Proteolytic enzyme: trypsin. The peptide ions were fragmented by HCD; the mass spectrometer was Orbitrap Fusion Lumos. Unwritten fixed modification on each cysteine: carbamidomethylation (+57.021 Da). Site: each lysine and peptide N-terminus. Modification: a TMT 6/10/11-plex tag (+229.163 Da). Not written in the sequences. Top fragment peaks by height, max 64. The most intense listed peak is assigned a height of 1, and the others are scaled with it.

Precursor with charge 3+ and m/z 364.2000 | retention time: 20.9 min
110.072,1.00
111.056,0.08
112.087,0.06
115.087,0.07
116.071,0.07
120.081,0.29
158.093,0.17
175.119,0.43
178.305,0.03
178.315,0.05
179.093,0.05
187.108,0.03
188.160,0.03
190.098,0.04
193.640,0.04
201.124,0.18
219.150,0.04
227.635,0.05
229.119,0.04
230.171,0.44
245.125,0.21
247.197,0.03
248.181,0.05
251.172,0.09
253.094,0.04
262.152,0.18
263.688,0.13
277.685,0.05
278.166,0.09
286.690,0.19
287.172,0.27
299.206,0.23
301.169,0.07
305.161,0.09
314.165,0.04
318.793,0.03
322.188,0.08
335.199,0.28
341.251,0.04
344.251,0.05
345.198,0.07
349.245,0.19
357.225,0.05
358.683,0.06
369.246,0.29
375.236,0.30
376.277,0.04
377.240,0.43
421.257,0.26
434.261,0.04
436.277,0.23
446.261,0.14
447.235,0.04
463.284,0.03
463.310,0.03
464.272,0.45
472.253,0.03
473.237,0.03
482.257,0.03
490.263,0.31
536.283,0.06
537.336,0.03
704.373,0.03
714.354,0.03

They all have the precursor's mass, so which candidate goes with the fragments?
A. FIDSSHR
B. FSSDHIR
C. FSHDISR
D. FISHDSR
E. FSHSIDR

Option C, FSHDISR. b and y ions that find a matching peak: 3 for A, 5 for B, 10 for C, 4 for D and 7 for E.

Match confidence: secure
Explained peaks: 175.119 -> y1, 262.152 -> y2, 375.236 -> y3, 490.263 -> y4, 314.165 -> y5++, 714.354 -> y6, 377.240 -> b1, 464.272 -> b2, 301.169 -> b3++, 358.683 -> b4++, 158.093 -> y1-NH3, 245.125 -> y2-NH3, 357.225 -> y3-H2O, 472.253 -> y4-H2O, 473.237 -> y4-NH3, 305.161 -> y5-H2O++, 446.261 -> b2-H2O, 349.245 -> a1, 436.277 -> a2, 201.124 -> int. IS, 229.119 -> int. DI, 253.094 -> int. HD, 110.072 -> imm. H, 112.087 -> imm. R-NH3, 120.081 -> imm. F, 230.171 -> tag ion